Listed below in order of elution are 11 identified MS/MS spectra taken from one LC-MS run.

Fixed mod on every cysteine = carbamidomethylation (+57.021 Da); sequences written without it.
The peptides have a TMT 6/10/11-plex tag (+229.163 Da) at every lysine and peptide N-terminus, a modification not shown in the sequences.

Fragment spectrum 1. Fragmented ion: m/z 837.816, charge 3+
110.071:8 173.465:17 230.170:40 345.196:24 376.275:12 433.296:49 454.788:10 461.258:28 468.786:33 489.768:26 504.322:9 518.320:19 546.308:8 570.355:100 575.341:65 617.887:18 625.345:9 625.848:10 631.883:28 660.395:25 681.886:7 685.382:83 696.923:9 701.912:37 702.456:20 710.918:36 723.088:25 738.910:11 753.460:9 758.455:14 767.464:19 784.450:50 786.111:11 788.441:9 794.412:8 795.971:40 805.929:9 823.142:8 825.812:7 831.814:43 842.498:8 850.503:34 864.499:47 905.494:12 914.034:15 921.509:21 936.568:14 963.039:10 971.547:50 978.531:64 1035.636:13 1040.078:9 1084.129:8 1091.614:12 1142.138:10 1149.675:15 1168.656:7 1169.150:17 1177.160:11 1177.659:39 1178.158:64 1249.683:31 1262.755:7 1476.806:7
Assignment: DKPHVNIGTIGHVDHGK
P(correct): 0.99
Lower-ranked matches: none in contention
Organism: Chaetomium thermophilum
Matched peaks:
110.071 8 imm(H)
173.465 17 ?
230.170 40 intact tag
345.196 24 b1
376.275 12 y1
433.296 49 y2
454.788 10 ?
461.258 28 y6 2+
468.786 33 b4 2+
489.768 26 y7 2+
504.322 9 ?
518.320 19 b5 2+
546.308 8 y8 2+
570.355 100 y3
575.341 65 b6 2+
617.887 18 ?
625.345 9 y10 2+
625.848 10 y10 2+ 13C
631.883 28 b7 2+
660.395 25 b8 2+
681.886 7 y11 2+
685.382 83 y4
696.923 9 ?
701.912 37 b9-H2O 2+
702.456 20 b2
710.918 36 b9 2+
723.088 25 y16 3+
738.910 11 y12 2+
753.460 9 ?
758.455 14 b10-H2O 2+
767.464 19 b10 2+
784.450 50 y5
786.111 11 ?
788.441 9 y13 2+
794.412 8 ?
795.971 40 b11 2+
805.929 9 ?
823.142 8 ?
825.812 7 ?
831.814 43 p-H2O 3+
842.498 8 ?
850.503 34 ?
864.499 47 b12 2+
905.494 12 y15 2+
914.034 15 b13 2+
921.509 21 y6
936.568 14 b4
963.039 10 b14-NH3 2+
971.547 50 b14 2+
978.531 64 y7
1035.636 13 b5
1040.078 9 b15 2+
1084.129 8 y16 2+
1091.614 12 y8
1142.138 10 ?
1149.675 15 b6
1168.656 7 ?
1169.150 17 ?
1177.160 11 ?
1177.659 39 ?
1178.158 64 ?
1249.683 31 y10
1262.755 7 b7
1476.806 7 y12

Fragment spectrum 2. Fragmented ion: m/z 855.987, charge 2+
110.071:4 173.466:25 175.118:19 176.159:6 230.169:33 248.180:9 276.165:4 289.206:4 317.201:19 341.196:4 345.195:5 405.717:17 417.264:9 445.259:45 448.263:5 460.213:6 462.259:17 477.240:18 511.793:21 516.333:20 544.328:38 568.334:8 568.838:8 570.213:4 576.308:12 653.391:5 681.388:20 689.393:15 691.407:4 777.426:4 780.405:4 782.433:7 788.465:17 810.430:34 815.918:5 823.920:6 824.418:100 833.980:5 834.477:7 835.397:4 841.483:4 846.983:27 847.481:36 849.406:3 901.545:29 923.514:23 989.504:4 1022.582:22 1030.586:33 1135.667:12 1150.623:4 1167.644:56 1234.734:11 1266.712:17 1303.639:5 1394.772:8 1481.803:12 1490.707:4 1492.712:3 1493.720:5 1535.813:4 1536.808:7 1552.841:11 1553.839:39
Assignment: SQVHEIVLVGGSTR
P(correct): 0.99
Lower-ranked matches: none in contention
Organism: Chaetomium thermophilum
Matched peaks:
110.071 4 imm(H)
173.466 25 ?
175.118 19 y1
176.159 6 ?
230.169 33 intact tag
248.180 9 ?
276.165 4 y2
289.206 4 a1
317.201 19 b1
341.196 4 ?
345.195 5 ?
405.717 17 ?
417.264 9 a2
445.259 45 b2
448.263 5 ?
460.213 6 y5-NH3
462.259 17 ?
477.240 18 y5
511.793 21 b7 2+
516.333 20 a3
544.328 38 b3
568.334 8 b8 2+
568.838 8 b8 2+ 13C
570.213 4 ?
576.308 12 y6
653.391 5 a4
681.388 20 b4
689.393 15 y7
691.407 4 ?
777.426 4 ?
780.405 4 ?
782.433 7 a5
788.465 17 y8
810.430 34 b5
815.918 5 ?
823.920 6 ?
824.418 100 ?
833.980 5 ?
834.477 7 ?
835.397 4 ?
841.483 4 ?
846.983 27 p-H2O 2+
847.481 36 p-NH3 2+
849.406 3 ?
901.545 29 y9
923.514 23 b6
989.504 4 ?
1022.582 22 b7
1030.586 33 y10
1135.667 12 b8
1150.623 4 y11-NH3
1167.644 56 y11
1234.734 11 b9
1266.712 17 y12
1303.639 5 ?
1394.772 8 y13
1481.803 12 ?
1490.707 4 ?
1492.712 3 ?
1493.720 5 ?
1535.813 4 ?
1536.808 7 ?
1552.841 11 ?
1553.839 39 ?

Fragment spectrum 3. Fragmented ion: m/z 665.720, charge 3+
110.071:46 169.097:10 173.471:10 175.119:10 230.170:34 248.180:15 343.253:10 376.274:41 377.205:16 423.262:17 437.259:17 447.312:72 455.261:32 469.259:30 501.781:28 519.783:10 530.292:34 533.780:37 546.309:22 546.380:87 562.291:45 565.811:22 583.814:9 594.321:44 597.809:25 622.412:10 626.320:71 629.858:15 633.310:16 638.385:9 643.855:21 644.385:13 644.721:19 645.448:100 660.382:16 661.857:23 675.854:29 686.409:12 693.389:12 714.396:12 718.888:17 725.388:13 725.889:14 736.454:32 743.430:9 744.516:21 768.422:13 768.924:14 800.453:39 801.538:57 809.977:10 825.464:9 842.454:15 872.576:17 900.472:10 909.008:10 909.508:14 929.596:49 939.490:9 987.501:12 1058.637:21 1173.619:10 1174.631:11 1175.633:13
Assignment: M(+15.99)PLVGGHEGAGVVVAK
P(correct): 0.99
Lower-ranked matches: none in contention
Organism: Chaetomium thermophilum
Matched peaks:
110.071 46 imm(H)
169.097 10 ?
173.471 10 ?
175.119 10 ?
230.170 34 intact tag
248.180 15 ?
343.253 10 ?
376.274 41 y1
377.205 16 b1
423.262 17 ?
437.259 17 ?
447.312 72 y2
455.261 32 ?
469.259 30 b7 2+
501.781 28 ?
519.783 10 ?
530.292 34 ?
533.780 37 b8 2+
546.309 22 ?
546.380 87 y3
562.291 45 b9 2+
565.811 22 ?
583.814 9 ?
594.321 44 ?
597.809 25 b10 2+
622.412 10 b4-CH4SO
626.320 71 b11 2+
629.858 15 ?
633.310 16 ?
638.385 9 ?
643.855 21 ?
644.385 13 p-CH4SO 3+
644.721 19 p-CH4SO 3+ 13C
645.448 100 y4
660.382 16 ?
661.857 23 ?
675.854 29 b12 2+
686.409 12 b4
693.389 12 ?
714.396 12 ?
718.888 17 ?
725.388 13 b13 2+
725.889 14 b13 2+ 13C
736.454 32 b6-CH4SO
743.430 9 b5
744.516 21 y5
768.422 13 ?
768.924 14 ?
800.453 39 b6
801.538 57 y6
809.977 10 y15 2+
825.464 9 ?
842.454 15 ?
872.576 17 y7
900.472 10 ?
909.008 10 ?
909.508 14 ?
929.596 49 y8
939.490 9 ?
987.501 12 ?
1058.637 21 y9
1173.619 10 ?
1174.631 11 ?
1175.633 13 ?

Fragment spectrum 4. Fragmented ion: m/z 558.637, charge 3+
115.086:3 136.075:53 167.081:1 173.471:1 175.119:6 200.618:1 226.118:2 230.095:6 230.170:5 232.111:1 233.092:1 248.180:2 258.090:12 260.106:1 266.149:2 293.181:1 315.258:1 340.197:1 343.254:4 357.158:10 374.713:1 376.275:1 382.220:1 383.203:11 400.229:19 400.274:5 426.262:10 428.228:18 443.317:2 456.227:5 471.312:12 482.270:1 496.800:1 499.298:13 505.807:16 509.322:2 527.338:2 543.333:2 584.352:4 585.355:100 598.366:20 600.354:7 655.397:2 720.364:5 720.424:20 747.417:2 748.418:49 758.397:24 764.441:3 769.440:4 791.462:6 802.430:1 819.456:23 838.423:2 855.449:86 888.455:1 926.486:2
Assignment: LGANYAPCVVPQR
P(correct): 0.99
Lower-ranked matches: none in contention
Organism: Chaetomium thermophilum
Matched peaks:
115.086 3 ?
136.075 53 imm(Y)
167.081 1 ?
173.471 1 ?
175.119 6 y1
200.618 1 y3 2+
226.118 2 internal PQ
230.095 6 internal PC-CO
230.170 5 intact tag
232.111 1 internal CV-CO
233.092 1 ?
248.180 2 ?
258.090 12 internal PC
260.106 1 internal CV
266.149 2 ?
293.181 1 ?
315.258 1 a1
340.197 1 ?
343.254 4 b1
357.158 10 internal PCV
374.713 1 ?
376.275 1 ?
382.220 1 y3-H2O
383.203 11 y3-NH3
400.229 19 y3
400.274 5 b2
426.262 10 ?
428.228 18 y7 2+
443.317 2 a3
456.227 5 internal PCVV
471.312 12 b3
482.270 1 y4-NH3
496.800 1 ?
499.298 13 y4
505.807 16 ?
509.322 2 ?
527.338 2 ?
543.333 2 ?
584.352 4 ?
585.355 100 b4
598.366 20 y5
600.354 7 ?
655.397 2 ?
720.364 5 ?
720.424 20 a5
747.417 2 ?
748.418 49 b5
758.397 24 y6
764.441 3 ?
769.440 4 ?
791.462 6 a6
802.430 1 b6-NH3
819.456 23 b6
838.423 2 y7-NH3
855.449 86 y7
888.455 1 ?
926.486 2 y8

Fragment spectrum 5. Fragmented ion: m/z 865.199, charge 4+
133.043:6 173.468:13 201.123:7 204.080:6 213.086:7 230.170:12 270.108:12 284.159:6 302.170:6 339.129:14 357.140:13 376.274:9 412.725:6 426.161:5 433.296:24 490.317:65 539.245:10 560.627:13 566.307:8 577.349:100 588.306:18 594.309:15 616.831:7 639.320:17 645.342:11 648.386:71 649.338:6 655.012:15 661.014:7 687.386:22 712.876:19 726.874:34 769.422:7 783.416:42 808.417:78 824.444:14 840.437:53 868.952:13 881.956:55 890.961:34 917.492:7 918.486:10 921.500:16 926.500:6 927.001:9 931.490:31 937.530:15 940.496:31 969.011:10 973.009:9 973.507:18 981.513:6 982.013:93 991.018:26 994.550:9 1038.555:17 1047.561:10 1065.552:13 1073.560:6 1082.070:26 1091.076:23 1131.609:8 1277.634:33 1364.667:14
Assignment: LQTDHIGHTGYINTVTISPDGSLCASGGK
P(correct): 0.99
Lower-ranked matches: none in contention
Organism: Chaetomium thermophilum
Matched peaks:
133.043 6 imm(C(cam))
173.468 13 ?
201.123 7 internal TV
204.080 6 ?
213.086 7 internal PD
230.170 12 intact tag
270.108 12 internal PDG
284.159 6 internal TVT-H2O
302.170 6 internal TVT
339.129 14 ?
357.140 13 internal SPDG
376.274 9 y1
412.725 6 b5 2+
426.161 5 ?
433.296 24 y2
490.317 65 y3
539.245 10 ?
560.627 13 b13 3+
566.307 8 b8 2+
577.349 100 y4
588.306 18 ?
594.309 15 b14 3+
616.831 7 b9 2+
639.320 17 y11 2+
645.342 11 b10 2+
648.386 71 y5
649.338 6 ?
655.012 15 ?
661.014 7 b16 3+
687.386 22 b4
712.876 19 ?
726.874 34 b11 2+
769.422 7 ?
783.416 42 b12 2+
808.417 78 y6
824.444 14 b5
840.437 53 b13 2+
868.952 13 ?
881.956 55 b14-H2O 2+
890.961 34 b14 2+
917.492 7 ?
918.486 10 ?
921.500 16 y7
926.500 6 ?
927.001 9 ?
931.490 31 b15-H2O 2+
937.530 15 b6
940.496 31 b15 2+
969.011 10 ?
973.009 9 ?
973.507 18 ?
981.513 6 ?
982.013 93 b16-H2O 2+
991.018 26 b16 2+
994.550 9 b7
1038.555 17 b17-H2O 2+
1047.561 10 b17 2+
1065.552 13 y9
1073.560 6 ?
1082.070 26 b18-H2O 2+
1091.076 23 b18 2+
1131.609 8 b8
1277.634 33 y11
1364.667 14 y12

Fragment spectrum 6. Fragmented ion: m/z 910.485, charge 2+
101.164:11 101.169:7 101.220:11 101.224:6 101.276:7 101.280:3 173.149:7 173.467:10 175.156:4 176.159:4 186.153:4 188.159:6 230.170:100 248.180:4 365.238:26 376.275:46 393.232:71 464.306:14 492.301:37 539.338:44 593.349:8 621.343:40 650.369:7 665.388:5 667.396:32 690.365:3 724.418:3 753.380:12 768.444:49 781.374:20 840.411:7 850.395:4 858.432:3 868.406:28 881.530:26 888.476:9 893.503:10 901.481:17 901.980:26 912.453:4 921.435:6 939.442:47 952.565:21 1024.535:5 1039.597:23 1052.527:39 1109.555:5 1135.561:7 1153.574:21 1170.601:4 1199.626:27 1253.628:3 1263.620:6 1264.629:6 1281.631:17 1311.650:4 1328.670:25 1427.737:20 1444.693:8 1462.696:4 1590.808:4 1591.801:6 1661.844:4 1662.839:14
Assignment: YVECSALTQYK
P(correct): 0.99
Lower-ranked matches: none in contention
Organism: Chaetomium thermophilum
Matched peaks:
101.164 11 ?
101.169 7 ?
101.220 11 ?
101.224 6 ?
101.276 7 ?
101.280 3 ?
173.149 7 ?
173.467 10 ?
175.156 4 ?
176.159 4 ?
186.153 4 ?
188.159 6 ?
230.170 100 intact tag
248.180 4 ?
365.238 26 a1
376.275 46 y1
393.232 71 b1
464.306 14 a2
492.301 37 b2
539.338 44 y2
593.349 8 a3
621.343 40 b3
650.369 7 y3-NH3
665.388 5 ?
667.396 32 y3
690.365 3 ?
724.418 3 ?
753.380 12 a4
768.444 49 y4
781.374 20 b4
840.411 7 a5
850.395 4 b5-H2O
858.432 3 ?
868.406 28 b5
881.530 26 y5
888.476 9 ?
893.503 10 ?
901.481 17 p-H2O 2+
901.980 26 p-NH3 2+
912.453 4 ?
921.435 6 b6-H2O
939.442 47 b6
952.565 21 y6
1024.535 5 a7
1039.597 23 y7
1052.527 39 b7
1109.555 5 ?
1135.561 7 b8-H2O
1153.574 21 b8
1170.601 4 ?
1199.626 27 y8
1253.628 3 ?
1263.620 6 b9-H2O
1264.629 6 b9-H2O 13C
1281.631 17 b9
1311.650 4 y9-NH3
1328.670 25 y9
1427.737 20 y10
1444.693 8 b10
1462.696 4 ?
1590.808 4 ?
1591.801 6 ?
1661.844 4 ?
1662.839 14 ?

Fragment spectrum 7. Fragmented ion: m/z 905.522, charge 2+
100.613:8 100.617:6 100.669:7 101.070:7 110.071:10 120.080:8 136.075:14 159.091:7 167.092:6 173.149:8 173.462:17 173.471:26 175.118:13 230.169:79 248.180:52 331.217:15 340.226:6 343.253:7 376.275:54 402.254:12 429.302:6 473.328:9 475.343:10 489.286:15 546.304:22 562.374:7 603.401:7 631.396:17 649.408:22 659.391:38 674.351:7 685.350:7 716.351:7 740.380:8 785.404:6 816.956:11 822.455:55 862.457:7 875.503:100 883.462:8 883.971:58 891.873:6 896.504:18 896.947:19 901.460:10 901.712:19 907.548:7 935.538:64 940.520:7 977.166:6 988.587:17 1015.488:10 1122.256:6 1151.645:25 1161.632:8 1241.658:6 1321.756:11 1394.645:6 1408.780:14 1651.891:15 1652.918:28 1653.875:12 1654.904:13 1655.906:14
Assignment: TASGIYLPESSVK
P(correct): 0.99
Lower-ranked matches: none in contention
Organism: Chaetomium thermophilum
Matched peaks:
100.613 8 ?
100.617 6 ?
100.669 7 ?
101.070 7 ?
110.071 10 ?
120.080 8 ?
136.075 14 imm(Y)
159.091 7 ?
167.092 6 ?
173.149 8 ?
173.462 17 ?
173.471 26 ?
175.118 13 ?
230.169 79 intact tag
248.180 52 ?
331.217 15 b1
340.226 6 ?
343.253 7 ?
376.275 54 y1
402.254 12 b2
429.302 6 ?
473.328 9 ?
475.343 10 y2
489.286 15 b3
546.304 22 b4
562.374 7 y3
603.401 7 ?
631.396 17 y4-H2O
649.408 22 y4
659.391 38 b5
674.351 7 ?
685.350 7 ?
716.351 7 ?
740.380 8 ?
785.404 6 ?
816.956 11 ?
822.455 55 b6
862.457 7 ?
875.503 100 y6
883.462 8 ?
883.971 58 ?
891.873 6 ?
896.504 18 ?
896.947 19 ?
901.460 10 ?
901.712 19 ?
907.548 7 a7
935.538 64 b7
940.520 7 ?
977.166 6 ?
988.587 17 y7
1015.488 10 ?
1122.256 6 ?
1151.645 25 y8
1161.632 8 b9
1241.658 6 ?
1321.756 11 y10
1394.645 6 ?
1408.780 14 y11
1651.891 15 ?
1652.918 28 ?
1653.875 12 ?
1654.904 13 ?
1655.906 14 ?

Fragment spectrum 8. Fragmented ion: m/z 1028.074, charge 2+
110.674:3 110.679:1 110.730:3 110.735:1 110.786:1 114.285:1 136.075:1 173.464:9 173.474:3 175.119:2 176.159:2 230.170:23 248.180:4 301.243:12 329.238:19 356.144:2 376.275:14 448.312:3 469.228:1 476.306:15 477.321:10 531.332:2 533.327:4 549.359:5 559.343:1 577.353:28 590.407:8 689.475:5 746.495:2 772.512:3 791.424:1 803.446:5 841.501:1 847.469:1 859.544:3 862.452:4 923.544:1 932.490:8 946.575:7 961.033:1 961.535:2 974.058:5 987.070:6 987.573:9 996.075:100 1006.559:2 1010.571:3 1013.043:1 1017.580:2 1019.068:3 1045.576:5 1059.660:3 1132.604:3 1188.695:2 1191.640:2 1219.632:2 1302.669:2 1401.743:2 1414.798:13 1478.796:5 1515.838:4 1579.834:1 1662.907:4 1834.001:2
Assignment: VFTPEEISSM(+15.99)VLTK
P(correct): 0.99
Lower-ranked matches: none in contention
Organism: Chaetomium thermophilum
Matched peaks:
110.674 3 ?
110.679 1 ?
110.730 3 ?
110.735 1 ?
110.786 1 ?
114.285 1 ?
136.075 1 ?
173.464 9 ?
173.474 3 ?
175.119 2 ?
176.159 2 ?
230.170 23 intact tag
248.180 4 ?
301.243 12 a1
329.238 19 b1
356.144 2 internal PEE
376.275 14 y1
448.312 3 a2
469.228 1 internal PEEI
476.306 15 b2
477.321 10 y2
531.332 2 ?
533.327 4 ?
549.359 5 a3
559.343 1 b3-H2O
577.353 28 b3
590.407 8 y3
689.475 5 y4
746.495 2 ?
772.512 3 y5-CH4SO
791.424 1 ?
803.446 5 b5
841.501 1 ?
847.469 1 ?
859.544 3 y6-CH4SO
862.452 4 ?
923.544 1 y6
932.490 8 b6
946.575 7 y7-CH4SO
961.033 1 ?
961.535 2 ?
974.058 5 ?
987.070 6 ?
987.573 9 ?
996.075 100 p-CH4SO 2+
1006.559 2 ?
1010.571 3 y7
1013.043 1 ?
1017.580 2 a7
1019.068 3 p-H2O 2+
1045.576 5 b7
1059.660 3 y8-CH4SO
1132.604 3 b8
1188.695 2 y9-CH4SO
1191.640 2 a9
1219.632 2 b9
1302.669 2 b10-CH4SO
1401.743 2 b11-CH4SO
1414.798 13 y11-CH4SO
1478.796 5 y11
1515.838 4 y12-CH4SO
1579.834 1 y12
1662.907 4 y13-CH4SO
1834.001 2 ?

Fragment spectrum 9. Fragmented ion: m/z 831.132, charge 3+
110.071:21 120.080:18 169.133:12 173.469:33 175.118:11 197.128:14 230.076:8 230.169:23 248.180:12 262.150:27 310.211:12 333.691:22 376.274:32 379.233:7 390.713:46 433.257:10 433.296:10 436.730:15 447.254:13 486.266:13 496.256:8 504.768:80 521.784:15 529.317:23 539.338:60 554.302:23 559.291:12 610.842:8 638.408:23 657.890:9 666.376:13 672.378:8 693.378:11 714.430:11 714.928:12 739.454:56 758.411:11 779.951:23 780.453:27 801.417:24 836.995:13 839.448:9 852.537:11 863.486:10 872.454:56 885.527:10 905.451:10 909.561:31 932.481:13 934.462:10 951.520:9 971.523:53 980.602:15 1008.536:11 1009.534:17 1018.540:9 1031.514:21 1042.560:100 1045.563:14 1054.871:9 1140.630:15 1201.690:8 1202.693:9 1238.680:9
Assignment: DVDLEAVAPVLCAGITVYK
P(correct): 0.99
Lower-ranked matches: none in contention
Organism: Chaetomium thermophilum
Matched peaks:
110.071 21 ?
120.080 18 ?
169.133 12 internal PV-CO
173.469 33 ?
175.118 11 ?
197.128 14 internal PV
230.076 8 ?
230.169 23 intact tag
248.180 12 ?
262.150 27 ?
310.211 12 internal PVL
333.691 22 ?
376.274 32 y1
379.233 7 ?
390.713 46 ?
433.257 10 ?
433.296 10 ?
436.730 15 ?
447.254 13 ?
486.266 13 ?
496.256 8 ?
504.768 80 ?
521.784 15 ?
529.317 23 ?
539.338 60 y2
554.302 23 ?
559.291 12 b3
610.842 8 ?
638.408 23 y3
657.890 9 ?
666.376 13 ?
672.378 8 b4
693.378 11 ?
714.430 11 ?
714.928 12 ?
739.454 56 y4
758.411 11 ?
779.951 23 ?
780.453 27 ?
801.417 24 b5
836.995 13 ?
839.448 9 ?
852.537 11 y5
863.486 10 ?
872.454 56 b6
885.527 10 ?
905.451 10 ?
909.561 31 y6
932.481 13 ?
934.462 10 ?
951.520 9 ?
971.523 53 b7
980.602 15 y7
1008.536 11 ?
1009.534 17 ?
1018.540 9 ?
1031.514 21 ?
1042.560 100 b8
1045.563 14 ?
1054.871 9 ?
1140.630 15 y8
1201.690 8 ?
1202.693 9 ?
1238.680 9 b10

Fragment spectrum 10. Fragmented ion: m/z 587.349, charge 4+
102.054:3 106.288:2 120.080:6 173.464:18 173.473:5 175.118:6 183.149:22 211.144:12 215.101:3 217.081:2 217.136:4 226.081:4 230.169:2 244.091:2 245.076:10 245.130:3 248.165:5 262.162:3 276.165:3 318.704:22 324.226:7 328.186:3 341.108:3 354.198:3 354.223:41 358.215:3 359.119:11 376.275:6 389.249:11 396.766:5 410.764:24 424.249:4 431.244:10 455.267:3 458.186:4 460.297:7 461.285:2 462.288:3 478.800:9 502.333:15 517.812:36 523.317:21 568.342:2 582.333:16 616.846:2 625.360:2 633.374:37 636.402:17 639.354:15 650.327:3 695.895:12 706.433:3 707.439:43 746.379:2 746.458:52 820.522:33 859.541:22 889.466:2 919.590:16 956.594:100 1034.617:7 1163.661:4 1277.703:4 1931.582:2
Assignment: HGVLALVDENLPIIMILTR
P(correct): 0.99
Lower-ranked matches: none in contention
Organism: Chaetomium thermophilum
Matched peaks:
102.054 3 imm(E)
106.288 2 ?
120.080 6 ?
173.464 18 ?
173.473 5 ?
175.118 6 y1
183.149 22 internal LP-CO
211.144 12 internal LP
215.101 3 internal VD
217.081 2 internal DE-CO
217.136 4 internal IM-CO
226.081 4 internal EN-H2O
230.169 2 intact tag
244.091 2 internal EN
245.076 10 internal DE
245.130 3 internal IM
248.165 5 ?
262.162 3 b3 2+
276.165 3 y2
318.704 22 b4 2+
324.226 7 internal LPI
328.186 3 internal LVD
341.108 3 internal DEN-H2O
354.198 3 ?
354.223 41 b5 2+
358.215 3 internal IIM
359.119 11 internal DEN
376.275 6 ?
389.249 11 y3
396.766 5 ?
410.764 24 b6 2+
424.249 4 b2
431.244 10 ?
455.267 3 internal PIIM
458.186 4 internal VDEN
460.297 7 b7 2+
461.285 2 ?
462.288 3 ?
478.800 9 y8 2+
502.333 15 y4
517.812 36 b8 2+
523.317 21 b3
568.342 2 ?
582.333 16 b9 2+
616.846 2 ?
625.360 2 ?
633.374 37 y5
636.402 17 b4
639.354 15 b10 2+
650.327 3 ?
695.895 12 b11 2+
706.433 3 ?
707.439 43 b5
746.379 2 ?
746.458 52 y6
820.522 33 b6
859.541 22 y7
889.466 2 ?
919.590 16 b7
956.594 100 y8
1034.617 7 b8
1163.661 4 b9
1277.703 4 b10
1931.582 2 ?

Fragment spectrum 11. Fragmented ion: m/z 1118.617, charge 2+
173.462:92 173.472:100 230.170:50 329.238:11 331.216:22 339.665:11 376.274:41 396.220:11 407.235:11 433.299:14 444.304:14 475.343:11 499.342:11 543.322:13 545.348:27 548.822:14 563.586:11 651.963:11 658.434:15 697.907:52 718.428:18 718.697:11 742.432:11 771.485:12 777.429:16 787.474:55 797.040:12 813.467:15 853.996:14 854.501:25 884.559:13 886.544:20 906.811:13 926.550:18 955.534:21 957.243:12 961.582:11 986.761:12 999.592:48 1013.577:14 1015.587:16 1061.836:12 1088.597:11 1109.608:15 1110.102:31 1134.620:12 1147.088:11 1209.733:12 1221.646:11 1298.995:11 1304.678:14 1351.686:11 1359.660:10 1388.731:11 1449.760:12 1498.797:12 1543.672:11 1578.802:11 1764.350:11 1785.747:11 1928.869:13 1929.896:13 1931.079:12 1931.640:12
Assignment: TITLEVESSDTIENVK
P(correct): 0.99
Lower-ranked matches: none in contention
Matched peaks:
173.462 92 ?
173.472 100 ?
230.170 50 intact tag
329.238 11 ?
331.216 22 b1
339.665 11 ?
376.274 41 y1
396.220 11 ?
407.235 11 ?
433.299 14 ?
444.304 14 b2
475.343 11 y2
499.342 11 ?
543.322 13 ?
545.348 27 b3
548.822 14 ?
563.586 11 ?
651.963 11 ?
658.434 15 b4
697.907 52 ?
718.428 18 y4
718.697 11 ?
742.432 11 ?
771.485 12 ?
777.429 16 ?
787.474 55 b5
797.040 12 ?
813.467 15 ?
853.996 14 ?
854.501 25 ?
884.559 13 ?
886.544 20 b6
906.811 13 ?
926.550 18 ?
955.534 21 ?
957.243 12 ?
961.582 11 ?
986.761 12 ?
999.592 48 ?
1013.577 14 ?
1015.587 16 b7
1061.836 12 ?
1088.597 11 ?
1109.608 15 p-H2O 2+
1110.102 31 p-NH3 2+
1134.620 12 y8
1147.088 11 ?
1209.733 12 ?
1221.646 11 y9
1298.995 11 ?
1304.678 14 b10
1351.686 11 ?
1359.660 10 ?
1388.731 11 ?
1449.760 12 y11
1498.797 12 ?
1543.672 11 ?
1578.802 11 y12
1764.350 11 ?
1785.747 11 ?
1928.869 13 ?
1929.896 13 ?
1931.079 12 ?
1931.640 12 ?

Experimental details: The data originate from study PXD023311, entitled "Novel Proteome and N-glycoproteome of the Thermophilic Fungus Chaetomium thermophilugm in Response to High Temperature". Biological source: Thermochaetoides thermophila. Sample conditions: strain: CGMCC 3.17990; material: mycelium; medium: CCM medium; time: 3 days growth; temperature: 30, 50 and 55 °C mixed in one TMT set; fraction: 9. Proteins were digested with trypsin. How were the spectra acquired? On Q Exactive Plus, using HCD.